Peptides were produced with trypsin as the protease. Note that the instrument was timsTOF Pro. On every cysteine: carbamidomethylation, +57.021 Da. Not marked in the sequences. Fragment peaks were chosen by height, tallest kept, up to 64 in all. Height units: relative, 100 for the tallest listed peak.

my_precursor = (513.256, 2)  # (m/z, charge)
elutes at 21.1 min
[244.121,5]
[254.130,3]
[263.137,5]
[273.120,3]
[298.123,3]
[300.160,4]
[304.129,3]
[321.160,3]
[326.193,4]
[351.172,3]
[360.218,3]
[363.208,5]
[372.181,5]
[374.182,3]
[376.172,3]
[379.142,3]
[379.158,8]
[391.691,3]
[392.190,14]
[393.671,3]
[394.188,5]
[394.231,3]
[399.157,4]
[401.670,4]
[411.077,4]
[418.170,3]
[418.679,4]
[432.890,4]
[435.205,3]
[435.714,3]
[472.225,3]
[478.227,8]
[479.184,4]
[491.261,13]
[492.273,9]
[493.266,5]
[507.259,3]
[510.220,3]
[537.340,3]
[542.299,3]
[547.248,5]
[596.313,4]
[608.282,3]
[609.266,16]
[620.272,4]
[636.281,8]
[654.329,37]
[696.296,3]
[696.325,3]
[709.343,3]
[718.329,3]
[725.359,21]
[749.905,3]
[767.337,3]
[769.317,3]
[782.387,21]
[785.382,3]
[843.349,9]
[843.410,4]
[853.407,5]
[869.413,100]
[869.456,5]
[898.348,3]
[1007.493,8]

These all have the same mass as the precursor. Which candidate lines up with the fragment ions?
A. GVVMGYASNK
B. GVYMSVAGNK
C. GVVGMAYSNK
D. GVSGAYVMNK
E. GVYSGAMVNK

D, sequence GVSGAYVMNK.

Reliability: 99%
Ion assignments: y3+ +MNK = 392.190, y4+ +V = 491.261, y5+ +Y = 654.329, y6+ +A = 725.359, y7+ +G = 782.387, y7++ = 391.691, y8+ +S = 869.413, y8++ = 435.205, b5+ = 372.181, y3-H2O+ = 374.182, internal YV = 263.137, internal SGAY = 379.158